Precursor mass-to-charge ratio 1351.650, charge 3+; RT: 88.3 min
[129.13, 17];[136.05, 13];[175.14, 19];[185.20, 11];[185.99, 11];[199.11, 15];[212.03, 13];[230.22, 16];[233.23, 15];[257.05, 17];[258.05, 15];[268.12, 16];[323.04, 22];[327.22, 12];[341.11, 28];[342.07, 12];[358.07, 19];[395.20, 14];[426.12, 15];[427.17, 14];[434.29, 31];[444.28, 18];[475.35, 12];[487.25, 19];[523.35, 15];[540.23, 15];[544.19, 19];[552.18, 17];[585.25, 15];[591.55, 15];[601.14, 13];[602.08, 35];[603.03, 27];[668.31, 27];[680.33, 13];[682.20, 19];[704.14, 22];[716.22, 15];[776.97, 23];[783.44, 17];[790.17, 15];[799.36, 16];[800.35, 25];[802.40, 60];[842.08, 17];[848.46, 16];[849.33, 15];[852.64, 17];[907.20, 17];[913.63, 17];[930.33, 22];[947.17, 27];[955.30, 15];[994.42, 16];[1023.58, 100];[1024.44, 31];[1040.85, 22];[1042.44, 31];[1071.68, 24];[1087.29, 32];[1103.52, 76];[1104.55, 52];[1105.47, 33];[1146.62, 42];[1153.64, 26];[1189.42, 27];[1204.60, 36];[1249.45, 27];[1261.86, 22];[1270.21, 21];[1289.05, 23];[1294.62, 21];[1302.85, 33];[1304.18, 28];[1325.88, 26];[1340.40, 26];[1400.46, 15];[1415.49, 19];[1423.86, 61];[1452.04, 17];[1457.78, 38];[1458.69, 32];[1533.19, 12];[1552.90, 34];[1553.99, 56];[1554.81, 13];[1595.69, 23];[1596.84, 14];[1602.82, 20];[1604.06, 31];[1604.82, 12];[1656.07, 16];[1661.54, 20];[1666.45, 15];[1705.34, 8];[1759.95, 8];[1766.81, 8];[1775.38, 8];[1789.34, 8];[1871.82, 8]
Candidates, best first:
1. QTQFGGLNTPYPGGLN(deam)TPYPGGMTPGLMTPGTGELDMRK (probable, 85%)
Molecular formula: C177H274N46O57S3
Calculated monoisotopic mass: 4051.9118 Da
Share of listed intensity explained: 37%
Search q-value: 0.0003
Taxon: Mus musculus
Labelled peaks: 434.29: y3 | 848.46: y7 | 475.35: y8^2 | 1103.52: y10 | 1204.60: y11 | 668.31: y12^2 | 1602.82: y15 | 852.64: y16^2 | 1023.58: y20^2 | 1153.64: y22^2 | 1261.86: y24^2 | 1423.86: y28^2 | 1553.99: y30^2 | 1604.06: y31^2 | 1661.54: y32^2 | 230.22: b2 | 358.07: b3 | 1302.85: b26^2 | 1552.90: b31^2 | 129.13: y1-H2O | 1766.81: y35-NH3^2 | 212.03: b2-H2O | 341.11: b3-NH3 | 487.25: b4-H2O | 544.19: b5-H2O | 930.33: b9-NH3 | 136.05: Y immonium | 1104.55: y10 13C

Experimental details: Digestion was done with trypsin. Setup: Orbitrap Fusion, HCD. Low-resolution MS/MS; allow 0.5 m/z on fragment masses.